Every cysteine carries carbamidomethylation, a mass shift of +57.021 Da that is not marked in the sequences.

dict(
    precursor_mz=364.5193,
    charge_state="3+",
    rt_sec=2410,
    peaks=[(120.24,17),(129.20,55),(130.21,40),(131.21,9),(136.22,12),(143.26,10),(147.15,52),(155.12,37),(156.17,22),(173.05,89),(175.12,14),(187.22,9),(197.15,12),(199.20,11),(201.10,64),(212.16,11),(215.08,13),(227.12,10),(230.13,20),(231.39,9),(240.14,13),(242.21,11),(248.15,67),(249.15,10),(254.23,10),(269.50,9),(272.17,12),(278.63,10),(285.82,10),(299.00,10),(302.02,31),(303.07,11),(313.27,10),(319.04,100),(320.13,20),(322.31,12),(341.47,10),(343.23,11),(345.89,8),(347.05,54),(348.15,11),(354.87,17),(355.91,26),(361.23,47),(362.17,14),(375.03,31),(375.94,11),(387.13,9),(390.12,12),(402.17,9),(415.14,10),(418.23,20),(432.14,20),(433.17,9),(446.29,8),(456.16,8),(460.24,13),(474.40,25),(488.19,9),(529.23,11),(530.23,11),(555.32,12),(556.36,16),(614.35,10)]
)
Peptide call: SIAEMGGVAEK, 0.85 / anything else, 0.15
Mods: none; Elemental formula: C45H78N12O17S; Precursor mass error: +2.9 ppm; Matched intensity: 21%; Backbone bonds with an ion: 4 of 10; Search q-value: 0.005; Protein match: Phosphate-specific transport system accessory protein PhoU (phoU, A0A1S1P8I1); Species: Methylorubrum extorquens; Observed mass: 1090.536 Da
Assigned peaks: y1 147.15 | y3 347.05 | b2 201.10 | b3 272.17 | a2 173.05 | y4 or y9²⁺ 446.29

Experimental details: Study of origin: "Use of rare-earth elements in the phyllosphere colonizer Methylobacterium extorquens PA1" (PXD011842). This one is from Methylorubrum extorquens PA1. Conditions of this sample: strain: PA1; material: bacterial cells; setting: in planta (Arabidopsis thaliana phyllosphere). Digestion: trypsin. Instrument: Orbitrap Fusion (fragmentation by HCD). Fragment m/z values are accurate only to about 0.5.